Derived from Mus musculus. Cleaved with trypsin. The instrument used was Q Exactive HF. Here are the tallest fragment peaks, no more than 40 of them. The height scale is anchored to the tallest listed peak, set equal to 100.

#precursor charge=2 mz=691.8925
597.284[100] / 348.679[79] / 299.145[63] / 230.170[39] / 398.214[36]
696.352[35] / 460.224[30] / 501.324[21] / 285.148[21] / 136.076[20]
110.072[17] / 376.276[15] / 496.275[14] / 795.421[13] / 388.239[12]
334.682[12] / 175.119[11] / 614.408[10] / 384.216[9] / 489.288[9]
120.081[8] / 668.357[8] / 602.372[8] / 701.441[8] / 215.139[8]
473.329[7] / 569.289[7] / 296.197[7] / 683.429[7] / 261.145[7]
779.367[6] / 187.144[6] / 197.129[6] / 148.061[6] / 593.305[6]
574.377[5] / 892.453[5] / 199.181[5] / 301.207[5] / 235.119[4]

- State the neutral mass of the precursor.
  Computed: 1381.770 Da. Method: (m/z − 1.00728) × 2.

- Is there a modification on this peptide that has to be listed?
  Yes. Modification(s): a TMT 6/10/11-plex tag on the N-terminus.

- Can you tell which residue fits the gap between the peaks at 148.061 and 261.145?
  Taking the difference yields 113.084, in agreement with leucine or isoleucine (L/I), residue mass 113.084.

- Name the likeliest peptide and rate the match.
    (tmt)-DDHVVITLLE, secure, 99%

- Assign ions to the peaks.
  148.06: y1 | 261.15: y2 | 460.22: b2 | 597.28: b3 | 696.35: b4 | 795.42: b5 | 398.21: b5^2 | 496.28: b7-H2O^2 | 569.29: a3 | 668.36: a4 | 110.07: imm H | 230.17: intact tag

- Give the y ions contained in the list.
  y1 and y2.

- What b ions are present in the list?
  b2, b3, b4 and b5.